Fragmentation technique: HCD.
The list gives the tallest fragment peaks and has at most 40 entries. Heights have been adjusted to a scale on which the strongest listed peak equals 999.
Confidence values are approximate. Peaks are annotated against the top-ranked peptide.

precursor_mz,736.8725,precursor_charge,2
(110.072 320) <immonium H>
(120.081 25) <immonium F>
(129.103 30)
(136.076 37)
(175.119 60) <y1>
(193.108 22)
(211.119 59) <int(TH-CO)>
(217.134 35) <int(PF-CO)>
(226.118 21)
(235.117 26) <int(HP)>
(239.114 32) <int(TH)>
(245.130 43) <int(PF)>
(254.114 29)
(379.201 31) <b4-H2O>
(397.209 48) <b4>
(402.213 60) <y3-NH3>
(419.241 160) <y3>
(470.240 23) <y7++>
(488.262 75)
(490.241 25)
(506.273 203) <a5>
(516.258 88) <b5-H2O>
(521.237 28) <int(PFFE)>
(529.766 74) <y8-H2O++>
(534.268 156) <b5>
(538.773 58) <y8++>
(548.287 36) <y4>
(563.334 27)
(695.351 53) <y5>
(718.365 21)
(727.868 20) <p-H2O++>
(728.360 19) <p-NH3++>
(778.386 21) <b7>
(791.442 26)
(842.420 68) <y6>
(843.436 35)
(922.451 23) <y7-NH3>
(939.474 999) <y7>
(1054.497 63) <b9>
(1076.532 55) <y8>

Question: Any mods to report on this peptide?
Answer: Yes, record cyclisation to pyroglutamate on the N-terminus.

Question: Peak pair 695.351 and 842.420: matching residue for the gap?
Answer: Between the peaks lies a gap of 147.069, matching phenylalanine (F), for which the residue mass is 147.068.

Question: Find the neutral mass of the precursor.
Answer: Using (m/z − 1.00728) × 2, the mass is 1471.730 Da.

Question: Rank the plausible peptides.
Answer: [Gln->pyro-Glu]-QALTHPFFEPFR, confident

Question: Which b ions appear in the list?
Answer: b4, b5, b7 and b9.

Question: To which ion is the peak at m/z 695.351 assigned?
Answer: That peak, m/z 695.351, is y5: the last 5 residues (FEPFR), charge 1+.

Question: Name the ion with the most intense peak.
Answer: The signal at m/z 939.474 corresponds to y7, namely the last 7 residues (PFFEPFR), charge 1+.